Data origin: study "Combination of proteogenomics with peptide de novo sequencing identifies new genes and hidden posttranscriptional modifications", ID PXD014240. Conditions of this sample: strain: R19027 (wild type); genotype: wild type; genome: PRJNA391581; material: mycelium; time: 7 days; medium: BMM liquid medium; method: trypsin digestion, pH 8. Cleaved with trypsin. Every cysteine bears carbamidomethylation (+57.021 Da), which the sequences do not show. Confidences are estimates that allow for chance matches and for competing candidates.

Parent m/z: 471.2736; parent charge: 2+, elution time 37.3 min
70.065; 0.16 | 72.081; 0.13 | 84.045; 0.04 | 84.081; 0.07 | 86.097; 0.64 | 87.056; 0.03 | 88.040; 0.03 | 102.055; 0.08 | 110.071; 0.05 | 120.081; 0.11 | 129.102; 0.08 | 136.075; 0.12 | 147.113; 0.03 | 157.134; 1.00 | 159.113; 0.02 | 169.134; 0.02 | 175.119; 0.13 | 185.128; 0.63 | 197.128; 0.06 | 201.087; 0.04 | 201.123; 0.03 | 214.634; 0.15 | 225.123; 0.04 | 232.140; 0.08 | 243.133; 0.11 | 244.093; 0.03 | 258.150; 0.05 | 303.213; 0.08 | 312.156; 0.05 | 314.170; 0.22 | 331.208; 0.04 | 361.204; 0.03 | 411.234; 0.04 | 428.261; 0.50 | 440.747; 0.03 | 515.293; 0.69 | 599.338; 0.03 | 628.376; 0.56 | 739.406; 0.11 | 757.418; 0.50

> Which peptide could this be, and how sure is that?
ALELSPVGR (0.99)

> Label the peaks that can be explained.
immonium P at 70.065 | immonium V at 72.081 | immonium E-H2O at 84.045 | immonium L/I at 86.097 | immonium E at 102.055 | a2 at 157.134 | internal-PV-CO at 169.134 | y1 at 175.119 | b2 at 185.128 | internal-PV at 197.128 | internal-LS at 201.123 | y4(2+) at 214.634 | internal-LE-H2O at 225.123 | y2 at 232.140 | internal-LE at 243.133 | y5(2+) at 258.150 | b3 at 314.170 | y3 at 331.208 | y4-NH3 at 411.234 | y4 at 428.261 | y5 at 515.293 | y6 at 628.376 | y7-H2O at 739.406 | y7 at 757.418

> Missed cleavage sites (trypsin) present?
None were missed.

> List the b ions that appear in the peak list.
b2 and b3.

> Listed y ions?
y1, y2, y3, y4, y5, y6 and y7.

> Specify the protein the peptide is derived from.
IMP-specific 5'-nucleotidase 1 (SMACR_05391, A0A8S8ZNF0), residues 327 to 335.